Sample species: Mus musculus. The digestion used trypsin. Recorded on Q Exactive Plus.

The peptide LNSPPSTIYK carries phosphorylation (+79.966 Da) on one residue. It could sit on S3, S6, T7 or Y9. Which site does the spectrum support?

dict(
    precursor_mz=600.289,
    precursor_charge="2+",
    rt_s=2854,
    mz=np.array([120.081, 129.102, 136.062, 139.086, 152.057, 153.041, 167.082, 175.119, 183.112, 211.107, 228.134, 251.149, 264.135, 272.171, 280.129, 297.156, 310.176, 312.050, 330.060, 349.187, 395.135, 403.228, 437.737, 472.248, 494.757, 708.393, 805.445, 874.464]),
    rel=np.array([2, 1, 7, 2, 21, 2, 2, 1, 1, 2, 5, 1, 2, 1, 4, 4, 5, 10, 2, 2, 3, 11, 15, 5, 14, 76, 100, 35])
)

Agreement with y7^2 at 403.228, y6 at 708.393 and y7 at 805.445 is found for S3 but not for S6. y7^2 at 403.228, y6 at 708.393 and y7 at 805.445 will fit S3 but will not fit T7. S3, not Y9, is consistent with y7^2 at 403.228, y6 at 708.393 and y7 at 805.445. The site is S3: LNS[Phospho]PPSTIYK.

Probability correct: 0.99
Ion assignments:
- 805.445: y7
- 708.393: y6
- 874.464: y8-H3PO4
- 437.737: y8-H3PO4^2
- 494.757: y9-H3PO4^2
- 403.228: y7^2
- 310.176: y2
- 228.134: b2
- 297.156: b3-H3PO4
- 395.135: b3
- 211.107: b2-NH3
- 129.102: y1-H2O